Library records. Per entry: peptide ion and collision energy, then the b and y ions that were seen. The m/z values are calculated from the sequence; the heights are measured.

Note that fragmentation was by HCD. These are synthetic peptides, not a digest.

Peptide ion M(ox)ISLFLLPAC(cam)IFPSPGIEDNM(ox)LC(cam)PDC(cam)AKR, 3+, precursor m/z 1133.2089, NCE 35
m/z 175.119, intensità 0.35 <y1>; m/z 261.127, intensità 1.00 <b2>; m/z 303.214, intensità 0.06 <y2>; m/z 348.159, intensità 0.45 <b3>; m/z 374.251, intensità 0.22 <y3>; m/z 534.282, intensità 0.72 <y4>; m/z 608.311, intensità 0.37 <b5>; m/z 721.395, intensità 0.29 <b6>
m/z 746.361, intensità 0.71 <y6>; m/z 834.479, intensità 0.09 <b7>; m/z 896.395, intensità 0.33 <y15²⁺>; m/z 906.392, intensità 0.28 <y7>; m/z 939.911, intensità 0.06 <y16²⁺>; m/z 988.437, intensità 0.25 <y17²⁺>; m/z 1019.476, intensità 0.11 <y8>; m/z 1061.971, intensità 0.10 <y18²⁺>
m/z 1166.511, intensità 0.06 <y9>; m/z 1280.554, intensità 0.16 <y10>; m/z 1282.574, intensità 0.22 <y22²⁺>; m/z 1395.581, intensità 0.08 <y11>; m/z 1524.624, intensità 0.05 <y12>; m/z 1791.782, intensità 0.09 <y15>; m/z 1878.814, intensità 0.04 <y16>; m/z 1975.867, intensità 0.18 <y17>

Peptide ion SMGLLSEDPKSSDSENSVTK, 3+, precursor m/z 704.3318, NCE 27
m/z 147.113, intensità 0.07 <y1>; m/z 219.080, intensità 0.24 <b2>; m/z 248.160, intensità 0.09 <y2>; m/z 276.101, intensità 0.18 <b3>; m/z 389.185, intensità 0.12 <b4>; m/z 502.269, intensità 0.06 <b5>; m/z 591.286, intensità 0.08 <y11²⁺>; m/z 639.812, intensità 0.98 <y12²⁺>
m/z 697.326, intensità 0.05 <y13²⁺>; m/z 761.847, intensità 0.12 <y14²⁺>; m/z 764.378, intensità 0.05 <y7>; m/z 805.363, intensità 0.48 <y15²⁺>; m/z 833.371, intensità 0.09 <b8>; m/z 861.905, intensità 0.54 <y16²⁺>; m/z 879.405, intensità 0.05 <y8>; m/z 918.447, intensità 0.14 <y17²⁺>
m/z 946.958, intensità 1.00 <y18²⁺>; m/z 966.437, intensità 0.04 <y9>; m/z 1053.469, intensità 0.14 <y10>; m/z 1278.617, intensità 0.09 <y12>

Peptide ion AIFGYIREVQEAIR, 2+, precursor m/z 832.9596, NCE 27
m/z 175.119, intensità 1.00 <y1>; m/z 185.128, intensità 0.19 <b2>; m/z 332.197, intensità 0.07 <b3>; m/z 359.240, intensità 0.77 <y3>; m/z 389.218, intensità 0.17 <b4>; m/z 500.780, intensità 0.05 <y8²⁺>; m/z 552.282, intensità 0.11 <b5>; m/z 616.341, intensità 0.07 <y5>
m/z 638.854, intensità 0.10 <y10²⁺>; m/z 653.843, intensità 0.17 <b11²⁺>; m/z 689.362, intensità 0.11 <b12²⁺>; m/z 715.410, intensità 0.29 <y6>; m/z 740.899, intensità 0.12 <y12²⁺>; m/z 797.441, intensità 0.08 <y13²⁺>; m/z 821.467, intensità 0.14 <b7>; m/z 844.452, intensità 0.22 <y7>
m/z 950.509, intensità 0.12 <b8>; m/z 1049.578, intensità 0.08 <b9>; m/z 1306.679, intensità 0.43 <b11>; m/z 1377.716, intensità 0.15 <b12>; m/z 1490.800, intensità 0.33 <b13>

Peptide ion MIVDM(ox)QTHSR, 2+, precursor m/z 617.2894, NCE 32
m/z 245.132, intensità 1.00 <b2>; m/z 262.151, intensità 0.22 <y2>; m/z 445.693, intensità 0.25 <y7²⁺>; m/z 495.227, intensità 0.46 <y8²⁺>; m/z 500.258, intensità 0.21 <y4>; m/z 551.769, intensità 0.18 <y9²⁺>; m/z 775.352, intensità 0.31 <y6>; m/z 890.378, intensità 0.41 <y7>
m/z 972.428, intensità 0.47 <b8>; m/z 989.447, intensità 0.71 <y8>

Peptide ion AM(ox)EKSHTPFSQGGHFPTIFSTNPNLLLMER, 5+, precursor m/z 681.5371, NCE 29
m/z 175.119, intensità 0.12 <y1>; m/z 219.080, intensità 0.03 <b2>; m/z 274.647, intensità 0.02 <y4²⁺>; m/z 304.162, intensità 0.07 <y2>; m/z 331.189, intensità 0.03 <y5²⁺>; m/z 348.122, intensità 0.02 <b3>; m/z 350.658, intensità 0.02 <b6²⁺>; m/z 378.175, intensità 0.01 <b10³⁺>
m/z 387.731, intensità 0.01 <y6²⁺>; m/z 401.182, intensità 0.16 <b7²⁺>; m/z 435.202, intensità 0.42 <y3>; m/z 493.279, intensità 0.65 <y8²⁺>; m/z 504.561, intensità 0.08 <b14³⁺>; m/z 523.242, intensità 0.03 <b9²⁺>; m/z 548.286, intensità 1.00 <y4>; m/z 550.300, intensità 0.12 <y9²⁺>
m/z 553.584, intensità 0.08 <b15³⁺>; m/z 563.249, intensità 0.01 <b5>; m/z 566.758, intensità 0.01 <b10²⁺>; m/z 619.618, intensità 0.20 <b17³⁺>; m/z 630.788, intensità 0.01 <b11²⁺>; m/z 644.340, intensità 0.03 <y11²⁺>; m/z 657.312, intensità 0.21 <b18³⁺>; m/z 661.370, intensità 0.77 <y5>
m/z 677.356, intensità 0.04 <y17³⁺>; m/z 687.809, intensità 0.02 <b13²⁺>; m/z 700.308, intensità 0.06 <b6>; m/z 706.335, intensità 0.17 <b19³⁺>; m/z 735.346, intensità 0.07 <b20³⁺>; m/z 756.338, intensità 0.10 <b14²⁺>; m/z 774.454, intensità 0.29 <y6>; m/z 801.356, intensità 0.19 <b7>
m/z 807.043, intensità 0.06 <b22³⁺>; m/z 829.873, intensità 0.11 <b15²⁺>; m/z 877.408, intensità 0.02 <b24³⁺>; m/z 888.497, intensità 0.14 <y7>; m/z 915.103, intensità 0.02 <b25³⁺>; m/z 928.923, intensità 0.08 <b17²⁺>; m/z 985.550, intensità 0.28 <y8>; m/z 1058.999, intensità 0.08 <b19²⁺>
m/z 1102.515, intensità 0.03 <b20²⁺>; m/z 1153.039, intensità 0.03 <b21²⁺>; m/z 1210.060, intensità 0.05 <b22²⁺>

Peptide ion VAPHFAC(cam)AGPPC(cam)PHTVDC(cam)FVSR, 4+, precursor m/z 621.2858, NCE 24
m/z 171.113, intensità 0.17 <b2>; m/z 392.176, intensità 0.09 <y6²⁺>; m/z 392.184, intensità 0.09 <b7²⁺>; m/z 427.703, intensità 0.08 <b8²⁺>; m/z 456.213, intensità 0.12 <b9²⁺>; m/z 504.740, intensità 0.02 <b10²⁺>; m/z 508.288, intensità 0.02 <y4>; m/z 524.575, intensità 0.37 <y13³⁺>
m/z 543.582, intensità 0.08 <y14³⁺>; m/z 609.290, intensità 0.12 <y10²⁺>; m/z 689.306, intensità 0.03 <y11²⁺>; m/z 737.832, intensità 0.66 <y12²⁺>; m/z 738.992, intensità 0.14 <y19³⁺>; m/z 771.343, intensità 1.00 <y20³⁺>; m/z 783.345, intensità 0.11 <y6>; m/z 783.361, intensità 0.11 <b7>
m/z 786.358, intensità 0.87 <y13²⁺>; m/z 795.022, intensità 0.17 <y21³⁺>; m/z 814.869, intensità 0.43 <y14²⁺>; m/z 850.388, intensità 0.15 <y15²⁺>; m/z 850.395, intensità 0.15 <b16²⁺>; m/z 911.419, intensità 0.25 <b9>; m/z 930.403, intensità 0.07 <y16²⁺>; m/z 965.922, intensità 0.06 <y17²⁺>
m/z 983.461, intensità 0.02 <y8>; m/z 1039.456, intensità 0.10 <y18²⁺>; m/z 1217.573, intensità 0.03 <y10>

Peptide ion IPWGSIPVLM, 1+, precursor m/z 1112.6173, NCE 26
m/z 211.144, intensità 0.02 <b2>; m/z 263.142, intensità 0.04 <y2>; m/z 397.223, intensità 0.02 <b3>; m/z 454.245, intensità 0.04 <b4>; m/z 459.264, intensità 0.41 <y4>; m/z 541.277, intensità 0.33 <b5>; m/z 572.348, intensità 0.04 <y5>; m/z 654.361, intensità 1.00 <b6>
m/z 850.482, intensità 0.25 <b8>; m/z 902.480, intensità 0.04 <y8>; m/z 963.566, intensità 0.22 <b9>; m/z 999.533, intensità 0.08 <y9>

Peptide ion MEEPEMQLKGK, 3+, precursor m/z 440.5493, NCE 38
m/z 147.113, intensità 0.21 <y1>; m/z 204.134, intensità 1.00 <y2>; m/z 261.090, intensità 0.73 <b2>; m/z 332.229, intensità 0.75 <y3>; m/z 352.710, intensità 0.04 <y6²⁺>; m/z 390.133, intensità 0.18 <b3>; m/z 417.231, intensità 0.01 <y7²⁺>; m/z 445.313, intensità 0.55 <y4>
m/z 465.758, intensità 0.37 <y8²⁺>; m/z 573.372, intensità 0.22 <y5>; m/z 616.228, intensità 0.03 <b5>; m/z 704.412, intensità 0.46 <y6>; m/z 833.455, intensità 0.33 <y7>; m/z 930.508, intensità 0.15 <y8>